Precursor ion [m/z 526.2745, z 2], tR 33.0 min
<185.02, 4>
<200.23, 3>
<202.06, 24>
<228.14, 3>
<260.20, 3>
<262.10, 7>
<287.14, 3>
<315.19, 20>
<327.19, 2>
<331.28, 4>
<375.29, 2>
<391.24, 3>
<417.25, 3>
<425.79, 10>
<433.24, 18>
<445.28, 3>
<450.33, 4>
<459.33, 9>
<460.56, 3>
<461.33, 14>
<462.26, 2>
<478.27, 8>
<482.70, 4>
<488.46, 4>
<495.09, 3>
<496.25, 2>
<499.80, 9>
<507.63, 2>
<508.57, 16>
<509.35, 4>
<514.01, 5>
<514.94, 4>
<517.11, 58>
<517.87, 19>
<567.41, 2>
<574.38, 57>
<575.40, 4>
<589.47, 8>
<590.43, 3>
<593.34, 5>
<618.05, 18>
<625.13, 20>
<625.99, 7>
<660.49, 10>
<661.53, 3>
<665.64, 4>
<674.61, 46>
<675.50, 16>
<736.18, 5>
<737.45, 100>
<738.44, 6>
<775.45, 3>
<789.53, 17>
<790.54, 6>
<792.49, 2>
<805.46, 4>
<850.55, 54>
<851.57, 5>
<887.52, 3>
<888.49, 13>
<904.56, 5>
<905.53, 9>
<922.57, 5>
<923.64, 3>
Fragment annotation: 260.20 -> y2 +LK | 331.28 -> y3 +A | 459.33 -> y4 +Q | 574.38 -> y5 +D | 737.45 -> y6 +Y | 850.55 -> y7 +L | 425.79 -> y7 2+ | 202.06 -> b2 +SN | 315.19 -> b3 +L | 478.27 -> b4 +Y | 593.34 -> b5 +D | 792.49 -> b7 +QA | 905.53 -> b8 +L | 185.02 -> b2-NH3 | 461.33 -> b4-NH3 | 775.45 -> b7-NH3 | 887.52 -> b8-H2O | 888.49 -> b8-NH3 | 287.14 -> a3 | 450.33 -> a4 | 517.11 -> p-H2O 2+ | 462.26 -> b4-NH3 isotope | 738.44 -> y6 isotope | 851.57 -> y7 isotope
Interpretation: SNLYDQALK (99%)
Precursor error: -0.1 ppm
Observed mass: 1050.534 Da
Order not fixed by the main ion series: S1-N2

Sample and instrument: Recorded for this sample: run type: fraction series; organism: Methanosaeta and Candidatus Velamenicoccus archaeovorus (enrichment culture); material: cells; medium: methanogenic medium with limonene as carbon source; extract: 10 000 S pellet (10kS cells); fraction: gel slice 04. The proteins had been digested by trypsin. How were the spectra acquired? On LTQ Orbitrap Velos, using CID. Fragments were measured at unit resolution, so match them within 0.5 m/z.